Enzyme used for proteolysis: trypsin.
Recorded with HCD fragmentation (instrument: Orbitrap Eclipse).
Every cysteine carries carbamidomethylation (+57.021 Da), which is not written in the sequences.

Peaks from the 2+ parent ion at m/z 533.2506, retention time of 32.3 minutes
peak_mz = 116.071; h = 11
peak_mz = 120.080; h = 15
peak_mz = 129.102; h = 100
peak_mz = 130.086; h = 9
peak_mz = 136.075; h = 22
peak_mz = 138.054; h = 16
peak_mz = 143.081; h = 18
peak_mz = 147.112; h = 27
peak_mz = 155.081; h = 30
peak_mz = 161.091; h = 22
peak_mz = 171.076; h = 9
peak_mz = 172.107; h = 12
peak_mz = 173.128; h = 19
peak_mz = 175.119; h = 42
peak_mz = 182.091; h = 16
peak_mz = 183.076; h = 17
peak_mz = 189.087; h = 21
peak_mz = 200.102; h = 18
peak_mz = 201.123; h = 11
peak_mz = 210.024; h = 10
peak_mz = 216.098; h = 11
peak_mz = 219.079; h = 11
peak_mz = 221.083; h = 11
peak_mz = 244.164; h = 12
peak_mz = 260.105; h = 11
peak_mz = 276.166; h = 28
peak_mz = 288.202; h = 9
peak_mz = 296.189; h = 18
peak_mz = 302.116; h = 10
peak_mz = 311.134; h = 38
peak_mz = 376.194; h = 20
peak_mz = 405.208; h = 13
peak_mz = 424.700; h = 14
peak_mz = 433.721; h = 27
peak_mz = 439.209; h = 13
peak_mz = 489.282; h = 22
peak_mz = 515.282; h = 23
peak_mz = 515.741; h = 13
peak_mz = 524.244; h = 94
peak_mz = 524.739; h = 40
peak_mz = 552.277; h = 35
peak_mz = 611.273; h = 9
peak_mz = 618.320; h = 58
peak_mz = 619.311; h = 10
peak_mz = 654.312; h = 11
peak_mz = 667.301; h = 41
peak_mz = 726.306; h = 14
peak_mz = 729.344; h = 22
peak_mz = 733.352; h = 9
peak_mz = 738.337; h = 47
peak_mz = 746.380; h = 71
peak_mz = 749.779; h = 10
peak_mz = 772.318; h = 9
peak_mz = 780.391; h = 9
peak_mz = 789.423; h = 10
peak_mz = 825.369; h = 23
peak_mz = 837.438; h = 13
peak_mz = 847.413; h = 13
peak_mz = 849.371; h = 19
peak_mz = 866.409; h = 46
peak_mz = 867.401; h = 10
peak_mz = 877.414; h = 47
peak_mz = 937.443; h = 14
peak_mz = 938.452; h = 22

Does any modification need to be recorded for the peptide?
No, nothing to report.

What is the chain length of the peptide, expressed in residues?
It contains 9 residues.

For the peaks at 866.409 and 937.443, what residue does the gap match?
A gap of 71.034 fits alanine (A), residue mass 71.037.

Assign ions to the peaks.
imm F: 120.080
a2: 172.107
y1: 175.119
b2-H2O: 182.091
b2-NH3: 183.076
b2: 200.102
y2: 276.166
b3-NH3: 311.134
y3: 405.208
y7-H2O(2+): 424.700
precursor-H2O(2+): 524.244
precursor-NH3(2+): 524.739
y4: 552.277
y5: 667.301
y6: 738.337
b7-H2O: 772.318
y7-NH3: 849.371
y7: 866.409
y8: 937.443

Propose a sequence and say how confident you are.
QAQADFETR
How sure: 99%

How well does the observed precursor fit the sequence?
We calculate m/z 533.2516, so the error is -1.9 ppm.

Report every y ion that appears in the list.
y1, y2, y3, y4, y5, y6, y7 and y8.

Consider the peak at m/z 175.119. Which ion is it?
The m/z 175.119 peak is y1, meaning the last residue (R), charge 1+.